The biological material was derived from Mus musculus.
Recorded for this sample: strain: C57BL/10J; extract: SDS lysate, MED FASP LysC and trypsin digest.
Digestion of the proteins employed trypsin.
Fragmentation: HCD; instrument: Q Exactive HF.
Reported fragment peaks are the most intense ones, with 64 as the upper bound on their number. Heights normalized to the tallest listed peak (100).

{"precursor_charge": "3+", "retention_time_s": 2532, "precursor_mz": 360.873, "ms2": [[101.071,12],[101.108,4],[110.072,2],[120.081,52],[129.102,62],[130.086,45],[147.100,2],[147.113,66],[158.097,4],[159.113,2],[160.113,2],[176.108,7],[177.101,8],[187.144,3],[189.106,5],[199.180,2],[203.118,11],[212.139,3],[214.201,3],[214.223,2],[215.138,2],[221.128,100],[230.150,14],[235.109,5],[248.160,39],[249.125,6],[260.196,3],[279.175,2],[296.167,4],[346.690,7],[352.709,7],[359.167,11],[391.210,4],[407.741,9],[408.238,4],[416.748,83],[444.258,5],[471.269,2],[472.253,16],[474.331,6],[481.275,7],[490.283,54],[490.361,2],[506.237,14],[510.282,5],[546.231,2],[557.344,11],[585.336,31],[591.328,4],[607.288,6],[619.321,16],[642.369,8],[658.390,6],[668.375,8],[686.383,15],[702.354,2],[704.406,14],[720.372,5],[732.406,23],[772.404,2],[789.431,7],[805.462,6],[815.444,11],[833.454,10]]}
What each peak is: 147.113 [y1] | 248.160 [y2] | 474.331 [y4] | 416.748 [y7++] | 490.283 [y8++] | 249.125 [b2] | 607.288 [b5] | 720.372 [b6] | 833.454 [b7] | 129.102 [y1-H2O] | 130.086 [y1-NH3] | 230.150 [y2-H2O] | 407.741 [y7-H2O++] | 408.238 [y7-NH3++] | 481.275 [y8-H2O++] | 702.354 [b6-H2O] | 815.444 [b7-H2O] | 221.128 [a2] | 805.462 [a7] | 187.144 [int. LT-CO] | 215.138 [int. LT] | 235.109 [int. FS] | 359.167 [int. SRD] | 391.210 [int. FSR] | 472.253 [int. SRDI] | 506.237 [int. FSRD] | 101.108 [immonium K] | 120.081 [immonium F]
Candidates, best first:
1) TFSRDILTK, probability 99%
Formula: C48H81N13O15
Calculated monoisotopic mass: 1079.5975 Da
Explained intensity: 72%
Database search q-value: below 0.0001
Organism: Mus musculus
Measured neutral mass: 1079.597 Da
Order not fixed by the main ion series: S3-D5